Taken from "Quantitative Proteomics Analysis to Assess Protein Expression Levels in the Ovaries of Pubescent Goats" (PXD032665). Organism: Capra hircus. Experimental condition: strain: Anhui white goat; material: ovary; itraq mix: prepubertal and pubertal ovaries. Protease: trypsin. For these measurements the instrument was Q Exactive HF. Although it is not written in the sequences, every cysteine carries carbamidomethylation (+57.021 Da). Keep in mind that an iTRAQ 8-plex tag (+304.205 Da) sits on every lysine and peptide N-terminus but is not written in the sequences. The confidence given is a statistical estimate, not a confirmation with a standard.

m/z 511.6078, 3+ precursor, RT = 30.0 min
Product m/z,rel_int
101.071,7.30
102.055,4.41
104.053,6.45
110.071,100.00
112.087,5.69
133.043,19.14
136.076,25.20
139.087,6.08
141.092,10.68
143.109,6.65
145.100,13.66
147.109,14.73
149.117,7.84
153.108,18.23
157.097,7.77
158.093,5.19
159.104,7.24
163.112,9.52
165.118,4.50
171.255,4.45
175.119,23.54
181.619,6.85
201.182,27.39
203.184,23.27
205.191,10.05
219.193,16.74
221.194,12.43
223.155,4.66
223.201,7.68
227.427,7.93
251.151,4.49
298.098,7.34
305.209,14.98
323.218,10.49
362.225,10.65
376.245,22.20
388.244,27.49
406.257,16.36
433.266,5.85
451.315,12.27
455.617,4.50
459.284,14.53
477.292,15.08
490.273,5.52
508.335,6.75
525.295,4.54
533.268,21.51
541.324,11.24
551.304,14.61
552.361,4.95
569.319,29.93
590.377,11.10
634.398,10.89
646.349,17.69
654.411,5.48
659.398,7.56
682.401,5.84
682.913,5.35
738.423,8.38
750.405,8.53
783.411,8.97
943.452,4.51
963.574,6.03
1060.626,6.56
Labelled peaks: 175.119 -> y1, 533.268 -> y4, 646.349 -> y5, 783.411 -> y6, 943.452 -> y7, 376.245 -> b1, 477.292 -> b2, 590.377 -> b3, 750.405 -> b4, 551.304 -> b7 2+, 158.093 -> y1-NH3, 459.284 -> b2-H2O, 101.071 -> imm(Q), 102.055 -> imm(E), 110.071 -> imm(H), 112.087 -> imm(R-NH3), 133.043 -> imm(C(cam)), 305.209 -> tag ion
Match: ATLCHLTQER 0.99
Mods: only the fixed ones | Elemental formula: C57[13C]7H109N20[15N]O20S | Theoretical neutral mass: 1531.8084 Da | Precursor error: -4.4 ppm | Matched intensity: 40% | Backbone bonds with an ion: 8 of 9 | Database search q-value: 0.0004 | Observed mass: 1531.802 Da | Order not fixed by the main ion series: Q8-E9